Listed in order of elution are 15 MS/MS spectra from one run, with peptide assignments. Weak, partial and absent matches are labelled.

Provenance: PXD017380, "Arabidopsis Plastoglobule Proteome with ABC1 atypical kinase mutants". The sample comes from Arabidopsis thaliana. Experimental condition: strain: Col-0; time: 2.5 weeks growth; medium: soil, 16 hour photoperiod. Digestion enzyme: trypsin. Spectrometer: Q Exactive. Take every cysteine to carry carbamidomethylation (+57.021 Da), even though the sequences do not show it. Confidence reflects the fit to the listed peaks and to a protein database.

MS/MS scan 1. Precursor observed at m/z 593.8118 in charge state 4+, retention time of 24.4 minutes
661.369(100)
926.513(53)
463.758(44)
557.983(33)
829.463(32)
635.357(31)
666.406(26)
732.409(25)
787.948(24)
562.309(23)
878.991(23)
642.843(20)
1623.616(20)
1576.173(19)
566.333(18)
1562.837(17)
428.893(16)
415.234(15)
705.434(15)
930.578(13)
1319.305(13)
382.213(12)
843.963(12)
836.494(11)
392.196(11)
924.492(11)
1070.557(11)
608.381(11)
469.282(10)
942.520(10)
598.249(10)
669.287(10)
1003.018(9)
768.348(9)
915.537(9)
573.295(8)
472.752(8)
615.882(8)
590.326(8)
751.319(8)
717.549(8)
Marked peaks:
| m/z | ion |
|---|---|
| 469.282 | y4 |
| 566.333 | y5 +P |
| 635.357 | y6 +S(-18.01) |
| 732.409 | y7 +P |
| 829.463 | y8 +P |
| 415.234 | y8++ |
| 926.513 | y9 +P |
| 463.758 | y9++ |
| 642.843 | y13++ |
| 562.309 | b5-H2O |
| 661.369 | b6-H2O |
| 942.520 | b9-H2O |
| 1070.557 | b10-H2O |
Sequence: EPQKPVPPSQPSSSPPPS(-18.01)PPPQK
Assignment confidence: 40%
Measured neutral mass: 2371.218 Da

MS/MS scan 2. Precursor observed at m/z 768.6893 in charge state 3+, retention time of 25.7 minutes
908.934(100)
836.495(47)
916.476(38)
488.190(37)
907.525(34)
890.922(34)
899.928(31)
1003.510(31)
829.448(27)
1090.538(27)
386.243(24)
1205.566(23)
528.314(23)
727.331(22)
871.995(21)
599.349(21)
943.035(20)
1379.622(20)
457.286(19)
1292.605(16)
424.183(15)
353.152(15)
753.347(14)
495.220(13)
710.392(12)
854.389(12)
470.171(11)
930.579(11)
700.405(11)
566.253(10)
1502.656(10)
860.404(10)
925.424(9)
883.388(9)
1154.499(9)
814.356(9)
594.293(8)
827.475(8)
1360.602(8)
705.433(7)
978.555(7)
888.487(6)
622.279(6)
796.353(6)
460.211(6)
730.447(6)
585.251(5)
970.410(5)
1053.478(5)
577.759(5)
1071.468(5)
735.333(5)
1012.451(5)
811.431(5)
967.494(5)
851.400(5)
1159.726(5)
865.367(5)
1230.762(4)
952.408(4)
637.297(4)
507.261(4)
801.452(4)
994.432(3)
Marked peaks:
| m/z | ion |
|---|---|
| 386.243 | y4 |
| 457.286 | y5 +A |
| 528.314 | y6 +A |
| 599.349 | y7 +A |
| 700.405 | y8 +T |
| 829.448 | y9 +T(+27.99) |
| 916.476 | y10 +S |
| 1003.510 | y11 +S |
| 1090.538 | y12 +S |
| 1205.566 | y13 +D |
| 1292.605 | y14 +S |
| 1379.622 | y15 +S |
| 860.404 | y19++ |
| 908.934 | y20++ +P |
| 488.190 | b5 |
| 585.251 | b6 +P |
| 753.347 | b8 +PA |
| 854.389 | b9 +T |
| 925.424 | b10 +A |
| 1012.451 | b11 +S |
| 811.431 | y9-H2O |
| 851.400 | y19-H2O++ |
| 899.928 | y20-H2O++ |
| 735.333 | b8-H2O |
| 994.432 | b11-H2O |
Sequence: AAEDTPPATASSDSSST(+27.99)TAAAAPAK
Assignment confidence: 80%
Competing matches: AAEDTPPATASSDSSSTT(+27.99)AAAAPAK (10%)
Measured neutral mass: 2303.046 Da

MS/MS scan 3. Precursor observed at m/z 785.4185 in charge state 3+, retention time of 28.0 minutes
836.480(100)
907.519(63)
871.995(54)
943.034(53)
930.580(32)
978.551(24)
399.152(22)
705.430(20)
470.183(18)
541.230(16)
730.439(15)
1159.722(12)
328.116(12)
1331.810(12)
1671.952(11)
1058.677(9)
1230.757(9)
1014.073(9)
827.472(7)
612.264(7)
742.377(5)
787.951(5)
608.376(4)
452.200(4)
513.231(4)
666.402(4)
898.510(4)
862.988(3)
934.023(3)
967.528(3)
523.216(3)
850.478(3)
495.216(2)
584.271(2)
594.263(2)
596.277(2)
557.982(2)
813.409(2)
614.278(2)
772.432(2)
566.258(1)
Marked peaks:
| m/z | ion |
|---|---|
| 608.376 | y6 |
| 705.430 | y7 +P |
| 930.580 | y9 +PK |
| 1058.677 | y10 +K |
| 1159.722 | y11 +T |
| 1230.757 | y12 +A |
| 1331.810 | y13 +T |
| 666.402 | y13++ |
| 730.439 | y15++ +GA |
| 787.951 | y16++ +D |
| 1671.952 | y17 +P |
| 836.480 | y17++ |
| 871.995 | y18++ +A |
| 907.519 | y19++ +A |
| 943.034 | y20++ +A |
| 978.551 | y21++ +A |
| 1014.073 | y22++ +A |
| 328.116 | b3 +(+27.99)-DSP |
| 399.152 | b4 +A |
| 470.183 | b5 +A |
| 541.230 | b6 +A |
| 612.264 | b7 +A |
| 827.472 | y17-H2O++ |
| 862.988 | y18-H2O++ |
| 898.510 | y19-H2O++ |
| 934.023 | y20-H2O++ |
| 523.216 | b6-H2O |
| 594.263 | b7-H2O |
| 513.231 | a6 |
| 584.271 | a7 |
Sequence: (+27.99)-DSPAAAAAPDGATATKPKPPPIGPK
Assignment confidence: 60%
Competing matches: DS(+27.99)PAAAAAPDGATATKPKPPPIGPK (25%)
Measured neutral mass: 2353.234 Da

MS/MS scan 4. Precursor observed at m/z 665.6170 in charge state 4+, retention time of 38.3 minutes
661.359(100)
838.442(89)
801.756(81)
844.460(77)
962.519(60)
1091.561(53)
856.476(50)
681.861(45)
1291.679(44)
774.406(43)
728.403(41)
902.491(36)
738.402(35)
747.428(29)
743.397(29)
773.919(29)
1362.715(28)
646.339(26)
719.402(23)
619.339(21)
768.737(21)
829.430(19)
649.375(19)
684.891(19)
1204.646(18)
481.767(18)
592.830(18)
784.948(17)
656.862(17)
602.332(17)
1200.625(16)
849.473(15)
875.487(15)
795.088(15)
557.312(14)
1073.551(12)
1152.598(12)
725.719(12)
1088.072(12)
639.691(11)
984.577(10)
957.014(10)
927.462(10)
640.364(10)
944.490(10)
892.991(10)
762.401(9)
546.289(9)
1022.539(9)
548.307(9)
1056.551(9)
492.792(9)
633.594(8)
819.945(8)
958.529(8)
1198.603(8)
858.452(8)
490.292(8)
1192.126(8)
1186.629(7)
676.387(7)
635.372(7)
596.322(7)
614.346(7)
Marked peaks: none
Sequence: unassigned
Measured neutral mass: 2658.439 Da

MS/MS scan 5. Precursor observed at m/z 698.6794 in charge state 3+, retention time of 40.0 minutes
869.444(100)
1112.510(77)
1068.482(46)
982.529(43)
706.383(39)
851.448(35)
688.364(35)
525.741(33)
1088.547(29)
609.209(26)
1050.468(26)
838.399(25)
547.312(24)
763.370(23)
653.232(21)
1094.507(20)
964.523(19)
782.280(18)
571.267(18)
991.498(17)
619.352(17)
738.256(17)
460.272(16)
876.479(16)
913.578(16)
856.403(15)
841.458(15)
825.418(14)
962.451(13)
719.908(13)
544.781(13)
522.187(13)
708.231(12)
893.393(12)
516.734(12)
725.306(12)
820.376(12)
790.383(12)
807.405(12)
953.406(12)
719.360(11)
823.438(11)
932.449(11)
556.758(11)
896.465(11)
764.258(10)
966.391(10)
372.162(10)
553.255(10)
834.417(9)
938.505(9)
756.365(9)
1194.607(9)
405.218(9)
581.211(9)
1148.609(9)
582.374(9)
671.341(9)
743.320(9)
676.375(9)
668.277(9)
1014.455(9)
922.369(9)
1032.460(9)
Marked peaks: none
Sequence: no peptide assigned
Measured neutral mass: 2093.016 Da

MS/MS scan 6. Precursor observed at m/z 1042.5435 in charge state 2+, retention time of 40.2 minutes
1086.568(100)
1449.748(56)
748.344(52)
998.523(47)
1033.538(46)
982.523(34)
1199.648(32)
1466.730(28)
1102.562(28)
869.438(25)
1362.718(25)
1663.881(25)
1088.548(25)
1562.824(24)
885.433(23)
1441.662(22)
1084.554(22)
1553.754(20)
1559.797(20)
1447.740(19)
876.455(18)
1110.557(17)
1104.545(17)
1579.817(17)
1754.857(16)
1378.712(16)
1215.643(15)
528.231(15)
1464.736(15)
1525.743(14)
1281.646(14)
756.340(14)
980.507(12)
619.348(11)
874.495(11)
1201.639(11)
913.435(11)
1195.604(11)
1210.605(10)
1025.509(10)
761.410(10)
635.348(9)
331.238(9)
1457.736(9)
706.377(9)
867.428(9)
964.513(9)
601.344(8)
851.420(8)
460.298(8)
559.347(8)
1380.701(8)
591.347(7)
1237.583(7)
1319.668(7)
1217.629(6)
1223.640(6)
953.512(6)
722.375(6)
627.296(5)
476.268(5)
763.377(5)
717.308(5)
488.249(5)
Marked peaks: none
Sequence: no peptide assigned
Measured neutral mass: 2083.072 Da

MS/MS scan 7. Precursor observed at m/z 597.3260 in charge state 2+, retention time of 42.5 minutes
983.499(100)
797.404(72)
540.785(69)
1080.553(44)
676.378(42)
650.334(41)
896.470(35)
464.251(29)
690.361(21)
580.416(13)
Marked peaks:
| m/z | ion |
|---|---|
| 464.251 | y3 +VW(+31.99)K |
| 650.334 | y4 +W |
| 797.404 | y5 +F |
| 896.470 | y6 +V |
| 983.499 | y7 +S |
| 1080.553 | y8 +P |
| 540.785 | y8++ |
Sequence: IPSVFWVW(+31.99)K
Assignment confidence: 85%
PTMs: dioxidation on W8
Share of listed intensity explained: 84%
Measured neutral mass: 1192.637 Da

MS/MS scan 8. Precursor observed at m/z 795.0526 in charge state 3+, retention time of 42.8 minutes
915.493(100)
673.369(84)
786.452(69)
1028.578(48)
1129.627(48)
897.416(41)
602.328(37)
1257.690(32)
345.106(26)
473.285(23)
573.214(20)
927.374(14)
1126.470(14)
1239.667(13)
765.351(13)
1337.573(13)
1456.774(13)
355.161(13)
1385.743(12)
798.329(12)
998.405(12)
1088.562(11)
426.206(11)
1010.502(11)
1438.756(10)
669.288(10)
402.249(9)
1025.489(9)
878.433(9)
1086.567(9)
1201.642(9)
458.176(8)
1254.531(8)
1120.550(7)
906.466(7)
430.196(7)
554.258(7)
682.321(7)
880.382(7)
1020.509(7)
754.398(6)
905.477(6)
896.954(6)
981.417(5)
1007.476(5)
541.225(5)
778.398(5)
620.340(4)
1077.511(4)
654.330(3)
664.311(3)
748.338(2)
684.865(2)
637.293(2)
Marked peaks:
| m/z | ion |
|---|---|
| 402.249 | y3 +NLR |
| 473.285 | y4 +A |
| 602.328 | y5 +E |
| 673.369 | y6 +A |
| 786.452 | y7 +I |
| 915.493 | y8 +E |
| 1028.578 | y9 +L |
| 1129.627 | y10 +T |
| 1257.690 | y11 +Q |
| 1385.743 | y12 +Q |
| 1456.774 | y13 +A |
| 345.106 | b3 +NS(+27.99)D |
| 573.214 | b5 +ID |
| 798.329 | b7 +PQ |
| 927.374 | b8 +E |
| 998.405 | b9 +A |
| 1126.470 | b10 +Q |
| 1254.531 | b11 +Q |
| 1239.667 | y11-H2O |
| 620.340 | y11-H2O++ |
| 684.865 | y12-NH3++ |
| 1337.573 | b12-H2O |
| 355.161 | internal-PQE |
| 554.258 | internal-PQEAQ |
| 682.321 | internal-PQEAQQ |
Sequence: NS(+27.99)DIDPQEAQQTLEIAEANLR
Assignment confidence: 55%
Competing matches: (+27.99)-NSDIDPQEAQQTLEIAEANLR (25%)
Measured neutral mass: 2382.136 Da

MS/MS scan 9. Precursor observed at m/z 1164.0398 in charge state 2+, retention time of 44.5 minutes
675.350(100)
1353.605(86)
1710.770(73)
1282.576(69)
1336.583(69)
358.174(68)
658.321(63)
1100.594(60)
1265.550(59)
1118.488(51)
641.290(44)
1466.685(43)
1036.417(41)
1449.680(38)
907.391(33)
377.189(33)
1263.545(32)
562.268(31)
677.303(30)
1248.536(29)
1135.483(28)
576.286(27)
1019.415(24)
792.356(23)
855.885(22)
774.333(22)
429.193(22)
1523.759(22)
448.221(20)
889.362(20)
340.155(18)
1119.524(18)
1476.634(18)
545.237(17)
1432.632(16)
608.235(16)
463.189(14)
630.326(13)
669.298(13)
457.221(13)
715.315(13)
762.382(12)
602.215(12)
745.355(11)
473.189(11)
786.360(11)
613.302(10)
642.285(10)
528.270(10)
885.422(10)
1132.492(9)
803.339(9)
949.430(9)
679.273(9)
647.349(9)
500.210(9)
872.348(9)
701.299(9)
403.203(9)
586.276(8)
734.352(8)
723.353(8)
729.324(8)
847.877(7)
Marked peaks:
| m/z | ion |
|---|---|
| 377.189 | b3 +VNY |
| 448.221 | b4 +A |
| 562.268 | b5 +N |
| 675.350 | b6 +I |
| 762.382 | b7 +S |
| 1119.524 | b10 +T(+27.99)NN |
| 1282.576 | b11 +Y |
| 1353.605 | b12 +A |
| 1466.685 | b13 +L |
| 1710.770 | b15 +DE |
| 545.237 | b5-NH3 |
| 658.321 | b6-NH3 |
| 745.355 | b7-NH3 |
| 1265.550 | b11-NH3 |
| 1336.583 | b12-NH3 |
| 1449.680 | b13-NH3 |
| 473.189 | internal-DEVE |
Sequence: VNYANIST(+27.99)NNYALDEVEEVAA
Assignment confidence: 85%
PTMs: formylation on T8
Share of listed intensity explained: 45%
Measured neutral mass: 2326.065 Da

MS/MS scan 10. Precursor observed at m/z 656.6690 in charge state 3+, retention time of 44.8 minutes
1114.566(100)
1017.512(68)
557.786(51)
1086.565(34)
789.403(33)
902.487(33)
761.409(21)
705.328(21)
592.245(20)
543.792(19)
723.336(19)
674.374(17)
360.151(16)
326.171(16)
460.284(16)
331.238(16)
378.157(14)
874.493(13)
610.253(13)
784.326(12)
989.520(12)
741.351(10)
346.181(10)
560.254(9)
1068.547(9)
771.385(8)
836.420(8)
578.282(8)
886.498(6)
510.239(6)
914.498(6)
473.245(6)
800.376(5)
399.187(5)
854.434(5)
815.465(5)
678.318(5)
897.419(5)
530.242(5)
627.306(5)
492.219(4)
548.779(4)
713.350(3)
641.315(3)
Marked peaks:
| m/z | ion |
|---|---|
| 331.238 | y3 +LAK |
| 460.284 | y4 +E |
| 674.374 | y6 +DV |
| 789.403 | y7 +S(+27.99) |
| 902.487 | y8 +L |
| 1017.512 | y9 +D |
| 1114.566 | y10 +P |
| 557.786 | y10++ |
| 578.282 | b5 |
| 741.351 | b6 +Y |
| 854.434 | b7 +L |
| 771.385 | y7-H2O |
| 548.779 | y10-H2O++ |
| 360.151 | b3-H2O |
| 473.245 | b4-H2O |
| 723.336 | b6-H2O |
| 836.420 | b7-H2O |
| 713.350 | a6 |
| 326.171 | internal-LPD |
Sequence: FETLSYLPDLS(+27.99)DVELAK
Assignment confidence: 90%
PTMs: formylation on S11
Share of listed intensity explained: 62%
Measured neutral mass: 1966.985 Da

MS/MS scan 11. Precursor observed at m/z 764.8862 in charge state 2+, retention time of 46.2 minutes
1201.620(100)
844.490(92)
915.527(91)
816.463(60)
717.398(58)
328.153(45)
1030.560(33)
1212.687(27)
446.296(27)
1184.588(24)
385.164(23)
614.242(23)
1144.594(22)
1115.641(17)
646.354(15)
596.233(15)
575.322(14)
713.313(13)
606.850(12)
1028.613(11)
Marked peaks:
| m/z | ion |
|---|---|
| 575.322 | y4 |
| 646.354 | y5 +A |
| 717.398 | y6 +A |
| 816.463 | y7 +V |
| 915.527 | y8 +V |
| 1030.560 | y9 +D |
| 1144.594 | y10 +N |
| 1201.620 | y11 +G |
| 328.153 | b3 +(+27.99)-DAL |
| 614.242 | b6 +GND |
| 713.313 | b7 +V |
| 1184.588 | y11-NH3 |
| 596.233 | b6-H2O |
Sequence: (+27.99)-DALGNDVVAAEWLK
Assignment confidence: 85%
PTMs: formylation on the N-terminus
Share of listed intensity explained: 71%
Measured neutral mass: 1527.758 Da

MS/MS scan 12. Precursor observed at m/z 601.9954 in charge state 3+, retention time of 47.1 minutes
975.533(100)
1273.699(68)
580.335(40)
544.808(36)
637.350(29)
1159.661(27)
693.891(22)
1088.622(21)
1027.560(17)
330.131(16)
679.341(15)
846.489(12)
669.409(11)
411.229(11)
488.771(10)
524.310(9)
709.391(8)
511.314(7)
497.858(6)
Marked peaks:
| m/z | ion |
|---|---|
| 846.489 | b7 |
| 975.533 | b8 +E |
| 1088.622 | b9 +I |
| 544.808 | b9++ |
| 1159.661 | b10 +A |
| 580.335 | b10++ |
| 1273.699 | b11 +N |
| 637.350 | b11++ |
| 693.891 | b12++ +L |
| 330.131 | y3-NH3 |
| 524.310 | internal-PLAEI |
Sequence: FVW(+3.99)KPLAEIANLAAQE
Assignment confidence: 35%
Measured neutral mass: 1802.964 Da

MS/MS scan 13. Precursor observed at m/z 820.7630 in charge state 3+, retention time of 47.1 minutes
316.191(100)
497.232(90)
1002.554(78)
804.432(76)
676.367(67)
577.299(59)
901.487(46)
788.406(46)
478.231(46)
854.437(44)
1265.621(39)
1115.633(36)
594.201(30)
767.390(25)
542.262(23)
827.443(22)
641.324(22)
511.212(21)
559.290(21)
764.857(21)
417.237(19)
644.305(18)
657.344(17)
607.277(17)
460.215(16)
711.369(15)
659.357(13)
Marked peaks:
| m/z | ion |
|---|---|
| 316.191 | y3 +PVT |
| 417.237 | y4 +T |
| 659.357 | y6 +LE |
| 478.231 | b4 |
| 577.299 | b5 +V |
| 676.367 | b6 +V |
| 804.432 | b7 +Q |
| 901.487 | b8 +P |
| 460.215 | b4-H2O |
| 559.290 | b5-H2O |
Sequence: TTFQVVQPINGDPFIGSLETPVT
Assignment confidence: 90%
PTMs: none
Share of listed intensity explained: 45%
Measured neutral mass: 2459.267 Da
Cleavage: one end was not made by the enzyme

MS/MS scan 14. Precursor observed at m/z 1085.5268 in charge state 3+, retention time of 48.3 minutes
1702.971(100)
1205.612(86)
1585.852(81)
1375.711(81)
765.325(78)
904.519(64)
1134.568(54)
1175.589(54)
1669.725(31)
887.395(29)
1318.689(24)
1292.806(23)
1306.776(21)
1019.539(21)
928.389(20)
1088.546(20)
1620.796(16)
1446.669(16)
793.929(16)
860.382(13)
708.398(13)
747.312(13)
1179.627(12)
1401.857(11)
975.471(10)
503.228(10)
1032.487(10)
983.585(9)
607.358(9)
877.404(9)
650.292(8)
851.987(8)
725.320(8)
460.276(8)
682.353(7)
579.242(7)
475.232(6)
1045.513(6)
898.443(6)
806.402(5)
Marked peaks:
| m/z | ion |
|---|---|
| 460.276 | y4 |
| 708.398 | y6 +TF |
| 904.519 | y8 +PV |
| 1019.539 | y9 +D |
| 1134.568 | y10 +D |
| 1205.612 | y11 +A |
| 1318.689 | y12 +L |
| 1375.711 | y13 +G |
| 1585.852 | y15 +PL |
| 1175.589 | y22++ |
| 1669.725 | b16 |
| 725.320 | b8-NH3 |
| 887.395 | b9-H2O |
| 503.228 | internal-PGGQY |
| 650.292 | internal-PGGQYF |
Sequence: GVGEGNDLYPGGQYFDPLGLADDPVTFAELK
Assignment confidence: 90%
PTMs: none
Share of listed intensity explained: 56%
Measured neutral mass: 3253.559 Da
Cleavage: one end was not made by the enzyme

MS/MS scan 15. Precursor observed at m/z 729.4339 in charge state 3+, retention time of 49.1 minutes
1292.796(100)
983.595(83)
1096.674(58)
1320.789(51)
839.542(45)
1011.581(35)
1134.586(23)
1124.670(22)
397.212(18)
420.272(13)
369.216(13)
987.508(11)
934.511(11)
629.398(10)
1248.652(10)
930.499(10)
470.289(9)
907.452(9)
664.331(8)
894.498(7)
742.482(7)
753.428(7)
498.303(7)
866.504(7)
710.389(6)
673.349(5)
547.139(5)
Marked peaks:
| m/z | ion |
|---|---|
| 629.398 | y5 |
| 742.482 | y6 +L |
| 839.542 | y7 +P |
| 420.272 | y7++ |
| 1011.581 | y9 +GS(+27.99) |
| 1124.670 | y10 +I |
| 1320.789 | y12 +PV |
| 753.428 | b8 |
| 866.504 | b9 +I |
| 397.212 | internal-PDAI |
Sequence: IVTGVPDAIPVIGS(+27.99)PLVELLR
Assignment confidence: 25%
Competing matches: (+27.99)-IVTGVPDAIPVIGSPLVELLR (10%)
Measured neutral mass: 2185.280 Da